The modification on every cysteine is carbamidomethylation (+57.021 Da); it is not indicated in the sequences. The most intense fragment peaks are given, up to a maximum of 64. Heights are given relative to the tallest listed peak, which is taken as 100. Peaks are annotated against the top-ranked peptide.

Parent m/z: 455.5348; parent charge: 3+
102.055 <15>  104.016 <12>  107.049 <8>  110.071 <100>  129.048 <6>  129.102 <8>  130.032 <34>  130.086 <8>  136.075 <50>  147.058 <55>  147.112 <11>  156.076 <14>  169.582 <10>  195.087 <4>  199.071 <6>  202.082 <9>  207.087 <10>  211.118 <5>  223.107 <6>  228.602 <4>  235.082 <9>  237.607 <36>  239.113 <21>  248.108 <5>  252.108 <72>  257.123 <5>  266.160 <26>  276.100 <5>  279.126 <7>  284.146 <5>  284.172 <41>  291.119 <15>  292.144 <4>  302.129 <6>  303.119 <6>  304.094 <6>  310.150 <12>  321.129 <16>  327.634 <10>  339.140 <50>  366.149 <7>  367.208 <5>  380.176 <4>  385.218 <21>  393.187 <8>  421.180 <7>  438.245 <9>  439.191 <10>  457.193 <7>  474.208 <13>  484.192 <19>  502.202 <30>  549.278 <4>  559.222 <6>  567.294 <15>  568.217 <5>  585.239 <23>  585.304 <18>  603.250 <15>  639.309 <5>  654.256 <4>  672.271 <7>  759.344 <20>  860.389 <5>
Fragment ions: no assignments
Likeliest peptide: not identified
Precursor neutral mass: 1363.583 Da

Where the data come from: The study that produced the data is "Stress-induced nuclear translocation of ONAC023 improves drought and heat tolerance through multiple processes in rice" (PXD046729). The sample was prepared from Oryza sativa. Experimental condition: strain: Zhonghua 11 (japonica); material: seedlings; extract: anti-FLAG immunoprecipitation, in-gel trypsin digest. MS instrument: LTQ Orbitrap Velos.